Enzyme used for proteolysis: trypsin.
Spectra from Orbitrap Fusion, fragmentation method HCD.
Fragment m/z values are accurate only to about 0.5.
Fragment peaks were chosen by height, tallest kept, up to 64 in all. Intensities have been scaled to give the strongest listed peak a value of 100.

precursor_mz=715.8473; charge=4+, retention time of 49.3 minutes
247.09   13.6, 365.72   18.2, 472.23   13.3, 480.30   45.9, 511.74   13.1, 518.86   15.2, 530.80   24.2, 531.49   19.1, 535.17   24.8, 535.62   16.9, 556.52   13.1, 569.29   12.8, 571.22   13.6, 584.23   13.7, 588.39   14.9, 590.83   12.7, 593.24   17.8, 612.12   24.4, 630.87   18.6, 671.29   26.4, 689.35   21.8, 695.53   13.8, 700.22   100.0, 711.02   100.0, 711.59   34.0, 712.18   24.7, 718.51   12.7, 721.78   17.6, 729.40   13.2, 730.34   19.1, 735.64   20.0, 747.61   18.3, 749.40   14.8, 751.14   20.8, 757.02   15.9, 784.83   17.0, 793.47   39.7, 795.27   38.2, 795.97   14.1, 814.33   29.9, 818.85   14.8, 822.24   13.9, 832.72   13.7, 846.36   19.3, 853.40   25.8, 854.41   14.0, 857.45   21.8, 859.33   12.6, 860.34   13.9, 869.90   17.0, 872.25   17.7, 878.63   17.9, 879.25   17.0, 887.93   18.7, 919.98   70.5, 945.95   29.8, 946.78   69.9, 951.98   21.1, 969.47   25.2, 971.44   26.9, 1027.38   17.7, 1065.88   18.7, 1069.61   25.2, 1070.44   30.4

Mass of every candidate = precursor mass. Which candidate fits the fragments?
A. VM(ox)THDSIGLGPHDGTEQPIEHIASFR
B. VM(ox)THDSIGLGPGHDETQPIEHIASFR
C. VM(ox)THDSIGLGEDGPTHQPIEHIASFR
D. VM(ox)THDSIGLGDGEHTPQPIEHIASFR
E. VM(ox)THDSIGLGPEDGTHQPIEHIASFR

C (VM(ox)THDSIGLGEDGPTHQPIEHIASFR).

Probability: 99%
Annotation: y4 480.30 | y14^2 795.27 | precursor-H2O^4 711.59 | y17^2 945.95 | y9 1069.61 | b8 857.45 | y6 730.34 | y5 593.24 | b10 1027.38 | b16^2 or y23-H2O^3 832.72 | b2 247.09 | y12^2 718.51 | y7 859.33